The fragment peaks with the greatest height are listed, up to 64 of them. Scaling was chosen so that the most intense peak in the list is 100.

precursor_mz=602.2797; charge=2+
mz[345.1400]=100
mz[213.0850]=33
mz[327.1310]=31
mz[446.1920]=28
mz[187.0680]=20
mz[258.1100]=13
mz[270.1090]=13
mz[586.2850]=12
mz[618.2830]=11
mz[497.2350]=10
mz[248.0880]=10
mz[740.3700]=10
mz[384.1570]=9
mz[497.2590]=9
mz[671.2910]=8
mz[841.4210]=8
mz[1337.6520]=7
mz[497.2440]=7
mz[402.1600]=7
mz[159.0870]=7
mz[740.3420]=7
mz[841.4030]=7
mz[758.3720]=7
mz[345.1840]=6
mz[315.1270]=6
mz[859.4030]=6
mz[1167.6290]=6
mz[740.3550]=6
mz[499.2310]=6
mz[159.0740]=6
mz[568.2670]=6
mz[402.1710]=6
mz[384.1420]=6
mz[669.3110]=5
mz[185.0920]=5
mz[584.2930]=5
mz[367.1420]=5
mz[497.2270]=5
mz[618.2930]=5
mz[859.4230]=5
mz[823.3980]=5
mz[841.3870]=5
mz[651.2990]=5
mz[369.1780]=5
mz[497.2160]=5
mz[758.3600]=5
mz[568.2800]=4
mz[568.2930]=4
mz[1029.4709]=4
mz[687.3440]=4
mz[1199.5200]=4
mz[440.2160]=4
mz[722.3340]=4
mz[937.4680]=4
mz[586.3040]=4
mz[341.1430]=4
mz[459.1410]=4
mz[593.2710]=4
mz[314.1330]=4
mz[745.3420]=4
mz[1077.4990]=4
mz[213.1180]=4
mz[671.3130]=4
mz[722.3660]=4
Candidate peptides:
1. DAAGSIATATPDGG [99%]
Mods: none
Theoretical neutral mass: 1202.5415 Da
Bond coverage: 9 of 13
Taxon: Homo sapiens
Measured neutral mass: 1202.545 Da
Residues the ladder does not order: D1-A2, I6-A7, D12-G14
Ion assignments: 159.07 (a2), 187.07 (b2), 248.09 (y3), 258.11 (b3), 270.11 (PDG internal), 315.13 (b4), 327.13 (y4-H2O), 345.14 (y4), 384.16 (b5-H2O), 402.16 (b5), 446.19 (y5), 497.24 (b6-H2O), 568.27 (b7-H2O), 586.29 (b7), 593.27 (precursor-H2O++), 618.28 (y7), 669.31 (b8-H2O), 671.29 (y8-H2O), 687.34 (b8), 740.36 (b9-H2O), 758.37 (b9), 841.40 (b10-H2O), 859.42 (b10)

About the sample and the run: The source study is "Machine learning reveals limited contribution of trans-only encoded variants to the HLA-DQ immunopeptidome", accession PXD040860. The sample comes from Homo sapiens. Sample conditions: run type: fraction series; strain: IHW09090; material: HLA-homozygous B lymphoblastoid cells; medium: RPMI with 15% fetal bovine serum and sodium pyruvate; extract: HLA-DQ-bound peptides (SPVL3 antibody affinity eluate); fraction: RP-HPLC fraction 16. Prep note: protease digestion skipped. The instrument was TripleTOF 5600.